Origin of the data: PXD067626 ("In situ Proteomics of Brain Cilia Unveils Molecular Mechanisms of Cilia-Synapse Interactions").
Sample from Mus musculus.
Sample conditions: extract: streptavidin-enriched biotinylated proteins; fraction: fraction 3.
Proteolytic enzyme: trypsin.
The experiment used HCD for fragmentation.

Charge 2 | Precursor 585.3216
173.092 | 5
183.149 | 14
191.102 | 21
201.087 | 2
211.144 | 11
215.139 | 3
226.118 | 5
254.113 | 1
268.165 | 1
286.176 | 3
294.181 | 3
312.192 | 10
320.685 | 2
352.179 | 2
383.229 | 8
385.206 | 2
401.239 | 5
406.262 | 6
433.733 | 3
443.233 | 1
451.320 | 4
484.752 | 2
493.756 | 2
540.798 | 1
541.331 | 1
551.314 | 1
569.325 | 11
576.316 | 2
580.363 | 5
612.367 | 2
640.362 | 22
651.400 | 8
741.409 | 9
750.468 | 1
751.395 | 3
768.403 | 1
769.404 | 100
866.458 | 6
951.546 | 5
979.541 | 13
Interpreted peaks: 769.404 is b4 | 640.362 is b3 | 191.102 is y2 | 183.149 is internal PL-CO | 979.541 is b6 | 211.144 is internal PL | 569.325 is b2 | 312.192 is internal PLT | 741.409 is a4 | 383.229 is y4-H2O | 406.262 is b1 | 866.458 is b5 | 401.239 is y4 | 951.546 is a6 | 173.092 is y2-H2O | 215.139 is internal LT | 294.181 is internal PLT-H2O | 751.395 is b4-H2O | 286.176 is y3-H2O | 201.087 is internal AE | 612.367 is a3 | 576.316 is p-H2O^2 | 551.314 is b2-H2O | 541.331 is a2
Peptide: [TMTpro]-TYAEPLTA, 0.99
Mods: a TMTpro tag on the N-terminus
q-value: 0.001
Species: Mus musculus
Peptide ends: one end was not made by the enzyme
Order taken from the database: T7-A8